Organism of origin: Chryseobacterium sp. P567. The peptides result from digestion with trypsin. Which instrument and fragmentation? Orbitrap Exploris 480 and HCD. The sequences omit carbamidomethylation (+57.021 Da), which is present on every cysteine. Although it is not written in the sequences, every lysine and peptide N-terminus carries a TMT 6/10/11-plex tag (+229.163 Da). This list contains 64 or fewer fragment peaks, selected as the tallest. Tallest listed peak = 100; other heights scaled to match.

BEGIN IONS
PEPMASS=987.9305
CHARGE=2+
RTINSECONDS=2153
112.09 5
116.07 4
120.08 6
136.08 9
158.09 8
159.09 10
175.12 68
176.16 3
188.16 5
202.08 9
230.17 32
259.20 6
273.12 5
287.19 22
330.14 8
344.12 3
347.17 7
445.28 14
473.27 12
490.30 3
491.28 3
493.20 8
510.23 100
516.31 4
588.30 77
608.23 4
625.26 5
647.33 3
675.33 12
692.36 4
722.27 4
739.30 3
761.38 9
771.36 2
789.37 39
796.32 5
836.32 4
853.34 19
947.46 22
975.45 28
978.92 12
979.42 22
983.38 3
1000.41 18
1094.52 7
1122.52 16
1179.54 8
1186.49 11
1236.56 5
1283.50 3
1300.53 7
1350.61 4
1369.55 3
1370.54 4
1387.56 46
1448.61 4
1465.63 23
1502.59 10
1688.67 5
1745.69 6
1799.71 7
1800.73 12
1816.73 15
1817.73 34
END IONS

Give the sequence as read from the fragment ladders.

Precursor m/z 987.9305, charge 2+, neutral mass 1973.846 Da.

The y series goes from the C-terminus, and its starting value is water plus a proton (19.018):
y1 175.12: +156.10 = R
y3 347.17: +172.05 = a gap consistent with D + G
y4 510.23: +163.06 = Y
y5 625.26: +115.03 = D
y6 739.30: +114.04 = N
y7 796.32: +57.02 = G
y8 853.34: +57.02 = G
y9 1000.41: +147.07 = F
y10 1186.49: +186.08 = W
y11 1300.53: +114.04 = N
y12 1387.56: +87.03 = S
y13 1502.59: +115.03 = D
y14 1688.67: +186.08 = W
Difference between MH+ and the last y ion: 286.18 = G with the terminal +229.16

The b-ion series, read from the N-terminus, with a start of 1.007 (one proton):
b1 287.19: +286.18 = G with the terminal +229.16
b2 473.27: +186.08 = W
b3 588.30: +115.03 = D
b4 675.33: +87.03 = S
b5 789.37: +114.04 = N
b6 975.45: +186.08 = W
b7 1122.52: +147.07 = F
b8 1179.54: +57.02 = G
b9 1236.56: +57.02 = G
b10 1350.61: +114.05 = N
b11 1465.63: +115.02 = D

The steps fix GWDSNWFGGNDY{172.05}R, where a mass stands for residues that they leave open.

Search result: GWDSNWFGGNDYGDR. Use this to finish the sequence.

Gap 172.05 -> GD (172.048)
Whole peptide: calculated 1973.850 Da, measured 1973.846.

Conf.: very high, 99%
Fragment ions: imm(R-NH3) 112.09 | imm(F) 120.08 | imm(Y) 136.08 | y1-NH3 158.09 | imm(W) 159.09 | y1 175.12 | tag ion 230.17 | a1 259.20 | y2-NH3 273.12 | b1 287.19 | y3-NH3 330.14 | int GGND 344.12 | y3 347.17 | a2 445.28 | b2 473.27 | y4-NH3 493.20 | y4 510.23 | b3 588.30 | y5-NH3 608.23 | y5 625.26 | a4 647.33 | b4 675.33 | y6-NH3 722.27 | y6 739.30 | a5 761.38 | b5-H2O 771.36 | b5 789.37 | y7 796.32 | y8-NH3 836.32 | y8 853.34 | a6 947.46 | b6 975.45 | parent-H2O^2+ 978.92 | parent-NH3^2+ 979.42 | y9-NH3 983.38 | y9 1000.41 | a7 1094.52 | b7 1122.52 | b8 1179.54 | y10 1186.49 | b9 1236.56 | y11-NH3 1283.50 | y11 1300.53 | b10 1350.61 | y12-H2O 1369.55 | y12-NH3 1370.54 | y12 1387.56 | b11-NH3 1448.61 | b11 1465.63 | y13 1502.59 | y14 1688.67